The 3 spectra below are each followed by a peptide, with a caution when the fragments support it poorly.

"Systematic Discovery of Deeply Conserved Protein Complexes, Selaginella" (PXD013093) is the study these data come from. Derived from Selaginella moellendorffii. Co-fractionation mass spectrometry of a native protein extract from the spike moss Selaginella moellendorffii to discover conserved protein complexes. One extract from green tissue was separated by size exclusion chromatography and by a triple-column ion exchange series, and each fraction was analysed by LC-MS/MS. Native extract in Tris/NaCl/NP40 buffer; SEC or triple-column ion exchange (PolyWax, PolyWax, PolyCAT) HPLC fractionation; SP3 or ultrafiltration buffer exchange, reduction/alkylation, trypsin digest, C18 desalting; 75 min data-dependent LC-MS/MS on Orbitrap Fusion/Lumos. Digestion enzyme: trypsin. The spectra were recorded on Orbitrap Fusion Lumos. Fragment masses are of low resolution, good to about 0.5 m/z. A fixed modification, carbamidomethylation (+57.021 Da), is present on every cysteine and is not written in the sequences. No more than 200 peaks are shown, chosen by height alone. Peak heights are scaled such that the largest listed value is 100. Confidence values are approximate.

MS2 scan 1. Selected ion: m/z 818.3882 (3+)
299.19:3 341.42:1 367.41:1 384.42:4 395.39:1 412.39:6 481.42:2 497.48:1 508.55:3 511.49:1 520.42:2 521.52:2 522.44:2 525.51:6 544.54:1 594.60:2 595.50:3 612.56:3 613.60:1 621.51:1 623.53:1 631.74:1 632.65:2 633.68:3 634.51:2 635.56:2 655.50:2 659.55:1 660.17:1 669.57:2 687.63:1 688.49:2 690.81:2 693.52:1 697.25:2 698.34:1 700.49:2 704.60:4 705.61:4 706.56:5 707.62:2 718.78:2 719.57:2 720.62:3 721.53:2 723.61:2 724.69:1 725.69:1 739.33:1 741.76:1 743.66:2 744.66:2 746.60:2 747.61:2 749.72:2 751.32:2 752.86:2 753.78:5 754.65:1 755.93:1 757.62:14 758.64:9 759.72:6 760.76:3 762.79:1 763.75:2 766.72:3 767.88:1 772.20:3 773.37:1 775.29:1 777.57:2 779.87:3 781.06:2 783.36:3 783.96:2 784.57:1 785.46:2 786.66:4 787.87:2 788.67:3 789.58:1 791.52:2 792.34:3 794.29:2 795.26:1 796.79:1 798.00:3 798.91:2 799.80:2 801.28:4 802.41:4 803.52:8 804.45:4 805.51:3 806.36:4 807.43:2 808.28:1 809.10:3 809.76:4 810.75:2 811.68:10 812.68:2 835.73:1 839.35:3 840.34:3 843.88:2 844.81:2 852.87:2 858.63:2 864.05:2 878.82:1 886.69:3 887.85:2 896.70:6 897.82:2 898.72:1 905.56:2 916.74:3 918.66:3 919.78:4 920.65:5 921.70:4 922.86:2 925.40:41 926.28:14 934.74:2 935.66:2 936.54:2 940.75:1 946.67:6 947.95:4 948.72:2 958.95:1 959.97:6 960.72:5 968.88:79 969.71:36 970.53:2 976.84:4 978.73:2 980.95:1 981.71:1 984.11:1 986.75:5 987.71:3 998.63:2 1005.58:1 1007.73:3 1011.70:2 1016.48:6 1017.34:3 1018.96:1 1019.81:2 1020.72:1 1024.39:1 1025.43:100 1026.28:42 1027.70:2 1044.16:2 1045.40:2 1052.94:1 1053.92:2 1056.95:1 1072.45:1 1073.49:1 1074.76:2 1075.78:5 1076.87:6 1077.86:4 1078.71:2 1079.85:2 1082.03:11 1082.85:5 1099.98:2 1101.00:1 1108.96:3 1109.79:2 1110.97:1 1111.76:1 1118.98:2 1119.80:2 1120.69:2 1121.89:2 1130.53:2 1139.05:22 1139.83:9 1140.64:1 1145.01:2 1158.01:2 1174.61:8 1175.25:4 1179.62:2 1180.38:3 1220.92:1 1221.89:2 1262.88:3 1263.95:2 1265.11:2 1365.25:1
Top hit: unknown

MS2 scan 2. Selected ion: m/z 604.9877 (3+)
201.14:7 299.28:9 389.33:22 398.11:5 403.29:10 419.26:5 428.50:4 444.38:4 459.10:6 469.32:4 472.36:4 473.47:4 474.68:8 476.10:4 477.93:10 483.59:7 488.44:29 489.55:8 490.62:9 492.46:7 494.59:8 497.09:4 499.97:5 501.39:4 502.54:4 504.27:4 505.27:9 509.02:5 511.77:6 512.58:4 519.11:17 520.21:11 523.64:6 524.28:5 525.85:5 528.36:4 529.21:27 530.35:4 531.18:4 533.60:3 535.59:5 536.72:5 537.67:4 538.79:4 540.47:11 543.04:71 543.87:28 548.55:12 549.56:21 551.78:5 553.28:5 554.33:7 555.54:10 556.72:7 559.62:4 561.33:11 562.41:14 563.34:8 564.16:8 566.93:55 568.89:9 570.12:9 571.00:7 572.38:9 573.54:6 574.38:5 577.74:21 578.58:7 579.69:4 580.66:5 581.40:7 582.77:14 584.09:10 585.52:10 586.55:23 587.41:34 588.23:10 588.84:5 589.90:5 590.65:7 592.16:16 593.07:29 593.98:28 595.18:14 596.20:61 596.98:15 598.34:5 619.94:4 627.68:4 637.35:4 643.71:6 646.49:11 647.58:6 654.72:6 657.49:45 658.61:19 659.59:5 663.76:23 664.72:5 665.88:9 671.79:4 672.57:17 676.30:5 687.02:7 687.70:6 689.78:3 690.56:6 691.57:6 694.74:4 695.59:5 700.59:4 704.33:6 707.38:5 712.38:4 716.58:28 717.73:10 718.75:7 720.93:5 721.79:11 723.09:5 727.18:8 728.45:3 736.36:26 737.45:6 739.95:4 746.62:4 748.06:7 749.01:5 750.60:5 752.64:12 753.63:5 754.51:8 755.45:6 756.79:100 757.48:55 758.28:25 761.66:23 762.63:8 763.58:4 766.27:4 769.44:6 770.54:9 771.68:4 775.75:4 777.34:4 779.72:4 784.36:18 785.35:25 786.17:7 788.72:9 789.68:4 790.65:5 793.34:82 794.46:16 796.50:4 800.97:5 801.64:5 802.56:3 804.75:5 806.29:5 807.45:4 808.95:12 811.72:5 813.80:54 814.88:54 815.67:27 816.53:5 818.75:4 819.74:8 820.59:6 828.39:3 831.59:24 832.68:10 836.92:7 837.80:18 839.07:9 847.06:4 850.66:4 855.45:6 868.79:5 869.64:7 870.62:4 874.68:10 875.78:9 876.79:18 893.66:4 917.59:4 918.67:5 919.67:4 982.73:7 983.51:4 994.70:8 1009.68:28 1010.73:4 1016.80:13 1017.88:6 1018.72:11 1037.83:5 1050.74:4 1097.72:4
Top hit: DINGKKYYDLDVLTR [low]
What each peak is: 793.34 y13^2 | 566.93 y14^3 | 488.44 y4 | 716.58 y6 | 831.59 y7 | 663.76 b11^2 | 389.33 y3 | 549.56 b9^2 | 717.73 y6 isotope | 832.68 y7 isotope | 489.55 y4 isotope | 994.70 y8 | 528.36 b5 | 1097.72 b9

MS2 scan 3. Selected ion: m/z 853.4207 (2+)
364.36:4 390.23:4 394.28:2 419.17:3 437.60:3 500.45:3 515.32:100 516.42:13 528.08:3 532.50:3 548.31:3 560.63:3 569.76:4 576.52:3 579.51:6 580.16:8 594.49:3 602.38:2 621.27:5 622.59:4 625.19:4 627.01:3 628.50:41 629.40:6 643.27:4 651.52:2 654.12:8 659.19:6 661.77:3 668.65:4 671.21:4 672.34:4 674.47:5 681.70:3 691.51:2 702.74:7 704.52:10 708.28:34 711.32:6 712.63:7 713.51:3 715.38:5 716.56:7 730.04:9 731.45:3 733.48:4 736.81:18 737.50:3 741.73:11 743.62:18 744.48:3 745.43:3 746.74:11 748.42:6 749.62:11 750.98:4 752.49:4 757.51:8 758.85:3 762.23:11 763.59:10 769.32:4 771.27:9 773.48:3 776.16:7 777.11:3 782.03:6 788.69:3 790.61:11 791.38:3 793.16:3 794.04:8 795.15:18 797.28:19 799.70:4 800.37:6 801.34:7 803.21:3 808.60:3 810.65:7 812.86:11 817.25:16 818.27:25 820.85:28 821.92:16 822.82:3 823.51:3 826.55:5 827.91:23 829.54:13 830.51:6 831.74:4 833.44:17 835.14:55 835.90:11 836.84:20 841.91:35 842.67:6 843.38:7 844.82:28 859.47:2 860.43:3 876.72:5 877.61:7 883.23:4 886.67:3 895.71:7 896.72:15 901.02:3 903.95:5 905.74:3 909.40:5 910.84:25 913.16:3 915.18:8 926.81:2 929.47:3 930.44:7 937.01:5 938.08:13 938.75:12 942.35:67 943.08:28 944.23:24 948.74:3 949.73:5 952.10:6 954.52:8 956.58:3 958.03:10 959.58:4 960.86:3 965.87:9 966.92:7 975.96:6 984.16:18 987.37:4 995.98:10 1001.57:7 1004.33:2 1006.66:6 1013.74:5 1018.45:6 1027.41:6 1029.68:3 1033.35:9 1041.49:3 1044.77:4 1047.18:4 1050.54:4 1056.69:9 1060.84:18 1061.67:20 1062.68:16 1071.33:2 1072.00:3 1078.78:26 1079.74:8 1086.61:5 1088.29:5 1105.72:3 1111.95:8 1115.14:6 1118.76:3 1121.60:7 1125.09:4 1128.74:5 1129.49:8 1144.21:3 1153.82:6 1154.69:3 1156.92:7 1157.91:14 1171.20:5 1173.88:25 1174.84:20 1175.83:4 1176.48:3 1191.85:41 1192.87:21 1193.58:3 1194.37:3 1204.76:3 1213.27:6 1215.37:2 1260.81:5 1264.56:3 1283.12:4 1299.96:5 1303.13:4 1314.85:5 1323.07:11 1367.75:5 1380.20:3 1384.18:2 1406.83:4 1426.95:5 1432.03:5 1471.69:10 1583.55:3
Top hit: SFATNNQMAILPQDR [low]
What each peak is: 515.32 y4 | 1191.85 b11 | 628.50 y5 | 844.82 precursor-H2O^2 | 1078.78 b10 | 1192.87 b11 isotope | 1061.67 b10-NH3 | 736.81 y13^2 | 1062.68 b10-NH3 isotope | 516.42 y4 isotope | 741.73 y6 | 763.59 b7 | 1471.69 y13 | 1079.74 b10 isotope | 629.40 y5 isotope